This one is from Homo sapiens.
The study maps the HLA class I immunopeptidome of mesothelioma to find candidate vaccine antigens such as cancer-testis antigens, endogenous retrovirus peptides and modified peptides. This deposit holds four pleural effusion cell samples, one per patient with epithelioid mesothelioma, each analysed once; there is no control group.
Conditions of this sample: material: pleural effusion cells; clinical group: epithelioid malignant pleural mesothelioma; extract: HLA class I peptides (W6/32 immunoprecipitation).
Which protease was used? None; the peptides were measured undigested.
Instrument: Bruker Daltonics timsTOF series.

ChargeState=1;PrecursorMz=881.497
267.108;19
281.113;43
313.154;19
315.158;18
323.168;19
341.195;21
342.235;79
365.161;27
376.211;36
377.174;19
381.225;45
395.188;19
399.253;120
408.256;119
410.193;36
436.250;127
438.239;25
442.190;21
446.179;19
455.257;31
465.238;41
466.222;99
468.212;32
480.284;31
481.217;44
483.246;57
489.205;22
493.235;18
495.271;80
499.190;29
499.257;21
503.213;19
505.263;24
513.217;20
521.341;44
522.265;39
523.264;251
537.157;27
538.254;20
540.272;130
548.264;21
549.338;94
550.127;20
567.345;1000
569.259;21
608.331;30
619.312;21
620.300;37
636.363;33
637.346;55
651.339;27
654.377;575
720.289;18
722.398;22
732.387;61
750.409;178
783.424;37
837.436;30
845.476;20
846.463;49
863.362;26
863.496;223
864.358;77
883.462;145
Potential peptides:
* QVSPAGPIL | 0.99
Modifications: none; Formula: C40H68N10O12; Explained intensity: 61%; Protein's organism: Homo sapiens; Stretches of unproven order: Q1-V2, P4-A5, P7-I8
Annotated peaks: 315.158 -> b3; 323.168 -> internal PAGP; 342.235 -> y3; 395.188 -> b4-NH3; 399.253 -> y4; 436.250 -> internal PAGPI; 455.257 -> a5; 465.238 -> b5-H2O; 466.222 -> b5-NH3; 483.246 -> b5; 522.265 -> b6-H2O; 540.272 -> b6; 567.345 -> y6; 619.312 -> b7-H2O; 620.300 -> b7-NH3; 636.363 -> y7-H2O; 654.377 -> y7; 732.387 -> b8-H2O; 750.409 -> b8; 863.496 -> precursor-H2O